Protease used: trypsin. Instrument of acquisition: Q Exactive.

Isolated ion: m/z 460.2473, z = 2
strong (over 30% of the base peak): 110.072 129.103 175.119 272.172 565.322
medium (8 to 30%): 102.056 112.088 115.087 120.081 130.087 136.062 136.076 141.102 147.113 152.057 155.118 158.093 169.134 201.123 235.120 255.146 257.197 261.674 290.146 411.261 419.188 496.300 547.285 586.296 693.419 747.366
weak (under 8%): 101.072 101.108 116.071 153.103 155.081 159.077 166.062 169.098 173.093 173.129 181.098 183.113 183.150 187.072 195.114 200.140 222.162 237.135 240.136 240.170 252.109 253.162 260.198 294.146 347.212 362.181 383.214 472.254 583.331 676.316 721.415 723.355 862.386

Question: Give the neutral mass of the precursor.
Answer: The value is 918.480 Da, the product of (m/z − 1.00728) and 2.

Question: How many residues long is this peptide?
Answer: The peptide is 7 residues long.

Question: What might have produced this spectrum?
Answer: KKS[Phospho]LAHR, probability 99%

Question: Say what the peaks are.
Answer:
175.119: y1 +R
383.214: y3 +AH
496.300: y4 +L
257.197: b2 +KK
158.093: y1-NH3
240.136: y4-NH3++
565.322: y5-H3PO4
693.419: y6-H3PO4
347.212: y6-H3PO4++
240.170: b2-NH3
101.108: a1
411.261: prec-H3PO4++
110.072: imm. H
112.088: imm. R-NH3

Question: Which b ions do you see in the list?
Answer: b2.

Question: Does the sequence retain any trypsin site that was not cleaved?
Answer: Number missed: 2, directly after K1 and K2.